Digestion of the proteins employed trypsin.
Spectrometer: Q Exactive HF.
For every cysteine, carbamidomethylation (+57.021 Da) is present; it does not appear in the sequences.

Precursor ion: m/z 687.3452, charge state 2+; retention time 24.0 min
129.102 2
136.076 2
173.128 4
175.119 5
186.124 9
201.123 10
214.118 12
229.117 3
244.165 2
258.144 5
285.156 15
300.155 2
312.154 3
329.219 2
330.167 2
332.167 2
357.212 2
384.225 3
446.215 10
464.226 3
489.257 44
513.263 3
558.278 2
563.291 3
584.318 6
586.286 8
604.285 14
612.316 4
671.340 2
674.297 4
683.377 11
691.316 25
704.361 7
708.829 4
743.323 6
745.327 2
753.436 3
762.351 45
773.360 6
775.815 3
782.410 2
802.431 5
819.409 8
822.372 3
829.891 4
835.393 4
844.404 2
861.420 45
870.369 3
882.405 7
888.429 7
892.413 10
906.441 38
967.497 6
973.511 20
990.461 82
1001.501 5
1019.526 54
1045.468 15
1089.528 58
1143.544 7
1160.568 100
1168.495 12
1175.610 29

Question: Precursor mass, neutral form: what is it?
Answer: 1372.676 Da. Working: subtract the proton mass 1.00728 from the m/z, then multiply by 2.

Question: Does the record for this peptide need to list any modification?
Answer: Yes. Modification(s): deamidation on N9.

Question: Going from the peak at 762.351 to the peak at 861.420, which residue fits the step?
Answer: Between the peaks lies a gap of 99.069, matching valine (V), for which the residue mass is 99.068.

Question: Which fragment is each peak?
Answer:
| m/z | ion |
|---|---|
| 175.119 | y1 +R |
| 489.257 | y4 +GWA |
| 604.285 | y5 +N[Deamidated] |
| 691.316 | y6 +S |
| 762.351 | y7 +A |
| 861.420 | y8 +V |
| 990.461 | y9 +E |
| 1089.528 | y10 +V |
| 1160.568 | y11 +A |
| 214.118 | b2 +NV |
| 285.156 | b3 +A |
| 384.225 | b4 +V |
| 513.263 | b5 +E |
| 683.377 | b7 +VA |
| 745.327 | y7-NH3 |
| 1143.544 | y11-NH3 |
| 186.124 | a2 |
| 201.123 | int(VE-CO) |
| 229.117 | int(VE) |
| 258.144 | int(VAS) |
| 300.155 | int(AVE) |

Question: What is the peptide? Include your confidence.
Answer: NVAVEVASN[Deamidated]GWAR
Confidence in the match: 0.99

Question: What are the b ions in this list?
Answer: b2, b3, b4, b5 and b7.